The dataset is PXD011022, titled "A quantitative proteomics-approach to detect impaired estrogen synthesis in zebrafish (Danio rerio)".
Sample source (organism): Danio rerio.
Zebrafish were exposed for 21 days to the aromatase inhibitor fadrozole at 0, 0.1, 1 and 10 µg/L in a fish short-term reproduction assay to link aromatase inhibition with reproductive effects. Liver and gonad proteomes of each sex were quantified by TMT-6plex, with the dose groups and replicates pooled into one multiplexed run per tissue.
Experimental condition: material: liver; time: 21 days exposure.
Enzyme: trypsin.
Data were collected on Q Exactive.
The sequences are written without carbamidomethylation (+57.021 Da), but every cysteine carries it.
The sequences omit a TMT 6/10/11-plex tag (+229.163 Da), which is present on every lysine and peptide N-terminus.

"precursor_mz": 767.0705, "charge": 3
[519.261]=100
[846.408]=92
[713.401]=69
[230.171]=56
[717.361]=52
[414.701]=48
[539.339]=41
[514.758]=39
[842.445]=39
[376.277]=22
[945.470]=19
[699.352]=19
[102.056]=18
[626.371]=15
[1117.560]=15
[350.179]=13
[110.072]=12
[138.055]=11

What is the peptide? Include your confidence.
SSDPTEVTAIGAVESSYK, 99%

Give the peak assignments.
519.261 [b3+] | 846.408 [b6+] | 713.401 [y4+] | 230.171 [tag ion] | 717.361 [b5+] | 539.339 [y2+] | 842.445 [y5+] | 376.277 [y1+] | 945.470 [b7+] | 699.352 [b5-H2O+] | 102.056 [imm. E] | 626.371 [y3+] | 1117.560 [b9+]

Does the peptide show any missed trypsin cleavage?
None were missed.

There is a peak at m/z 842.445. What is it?
mz=842.445; ion=y5+; description=the last 5 residues (ESSYK), charge 1+

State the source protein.
Pyruvate kinase (pklr, Q7SXK3), residues 412 to 429.

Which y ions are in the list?
y1, y2, y3, y4 and y5.